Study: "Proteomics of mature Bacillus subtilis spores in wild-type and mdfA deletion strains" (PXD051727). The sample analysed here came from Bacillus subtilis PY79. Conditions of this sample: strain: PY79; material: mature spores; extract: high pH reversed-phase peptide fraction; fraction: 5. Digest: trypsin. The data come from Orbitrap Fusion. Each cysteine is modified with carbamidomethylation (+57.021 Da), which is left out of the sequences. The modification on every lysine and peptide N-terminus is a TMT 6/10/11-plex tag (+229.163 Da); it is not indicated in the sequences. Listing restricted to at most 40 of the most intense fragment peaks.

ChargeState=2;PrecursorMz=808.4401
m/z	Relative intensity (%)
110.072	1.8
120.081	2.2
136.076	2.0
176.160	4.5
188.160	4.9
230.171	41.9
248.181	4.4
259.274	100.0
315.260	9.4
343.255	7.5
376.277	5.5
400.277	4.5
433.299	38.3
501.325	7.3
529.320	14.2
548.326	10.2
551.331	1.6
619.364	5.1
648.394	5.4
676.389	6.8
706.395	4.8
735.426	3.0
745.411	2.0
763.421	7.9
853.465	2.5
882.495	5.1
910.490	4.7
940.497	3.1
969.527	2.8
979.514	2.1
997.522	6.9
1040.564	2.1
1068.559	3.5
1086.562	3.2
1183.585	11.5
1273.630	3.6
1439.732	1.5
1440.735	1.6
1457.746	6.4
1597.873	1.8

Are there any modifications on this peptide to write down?
Yes, specifically deamidation on N9.

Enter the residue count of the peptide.
Peptide length = 11 residues.

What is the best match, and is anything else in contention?
IGEFSFSAN(+0.98)GK (confidence 99%)

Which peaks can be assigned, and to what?
* 230.171 = intact tag
* 433.299 = y(2)
* 529.320 = b(3)
* 1183.585 = b(9)
* 548.326 = y(3)
* 315.260 = a(1)
* 763.421 = b(5)
* 343.255 = b(1)
* 501.325 = a(3)
* 997.522 = b(7)
* 676.389 = b(4)
* 376.277 = y(1)
* 648.394 = a(4)
* 882.495 = a(6)
* 619.364 = y(4)
* 706.395 = y(5)
* 910.490 = b(6)
* 400.277 = b(2)
* 1273.630 = y(10)
* 1068.559 = b(8)
* 940.497 = y(7)
* 735.426 = a(5)
* 969.527 = a(7)
* 853.465 = y(6)
* 120.081 = imm. F
* 1040.564 = a(8)
* 979.514 = b(7)-H2O
* 745.411 = b(5)-H2O

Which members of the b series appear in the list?
b1, b2, b3, b4, b5, b6, b7, b8 and b9.

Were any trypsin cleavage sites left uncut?
Count: 0.

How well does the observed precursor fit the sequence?
Using the theoretical m/z of 808.4402, one obtains an error of -0.2 ppm.